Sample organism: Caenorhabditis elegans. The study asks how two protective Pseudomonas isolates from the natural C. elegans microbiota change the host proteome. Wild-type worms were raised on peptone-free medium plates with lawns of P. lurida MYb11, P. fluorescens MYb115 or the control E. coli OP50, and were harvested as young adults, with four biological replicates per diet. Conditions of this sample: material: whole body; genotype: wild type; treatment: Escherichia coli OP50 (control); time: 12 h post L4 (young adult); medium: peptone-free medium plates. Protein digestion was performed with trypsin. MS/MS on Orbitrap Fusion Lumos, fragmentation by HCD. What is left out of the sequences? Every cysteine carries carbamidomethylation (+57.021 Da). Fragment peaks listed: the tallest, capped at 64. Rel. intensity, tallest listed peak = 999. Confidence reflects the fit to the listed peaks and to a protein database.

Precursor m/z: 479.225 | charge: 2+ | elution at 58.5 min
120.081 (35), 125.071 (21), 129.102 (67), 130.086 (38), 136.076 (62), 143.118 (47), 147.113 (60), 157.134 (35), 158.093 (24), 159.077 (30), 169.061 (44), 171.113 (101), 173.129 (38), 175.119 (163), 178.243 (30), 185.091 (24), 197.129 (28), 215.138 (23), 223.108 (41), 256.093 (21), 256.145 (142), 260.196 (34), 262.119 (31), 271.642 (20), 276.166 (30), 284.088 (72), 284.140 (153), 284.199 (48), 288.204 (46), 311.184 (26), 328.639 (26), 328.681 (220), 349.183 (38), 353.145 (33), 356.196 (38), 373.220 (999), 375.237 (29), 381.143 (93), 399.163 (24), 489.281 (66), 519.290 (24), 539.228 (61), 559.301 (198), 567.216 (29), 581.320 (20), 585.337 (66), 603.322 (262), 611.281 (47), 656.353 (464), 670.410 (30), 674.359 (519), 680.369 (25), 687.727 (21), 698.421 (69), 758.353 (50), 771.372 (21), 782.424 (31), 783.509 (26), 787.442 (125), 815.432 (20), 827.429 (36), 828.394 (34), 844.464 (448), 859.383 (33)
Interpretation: EGDPWPTR (99%)
Mods: none
Molecular formula: C42H60N12O14
Theoretical neutral mass: 956.4352 Da
Share of listed intensity explained: 48%
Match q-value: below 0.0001
Order taken from the database: G2-D3
Assigned peaks: 373.220: y3+, 656.353: y5+, 328.681: y5++, 559.301: y4+, 175.119: y1+, 284.140: internal-PW, 256.145: internal-PW-CO, 381.143: b4-H2O+, 284.088: b3-H2O+, 169.061: b2-H2O+, 356.196: y3-NH3+, 828.394: y7+, 276.166: y2+, 159.077: a2+, 567.216: b5-H2O+, 158.093: y1-NH3+, 271.642: y4-NH3++
Probably co-isolated: LGLANNSIR (2+, m/z 479.28): 171.113: b2+, 284.199: b3+, 288.204: y2+, 375.237: y3+, 489.281: y4+, 603.322: y5+, 674.359: y6+, 787.442: y7+, 844.464: y8+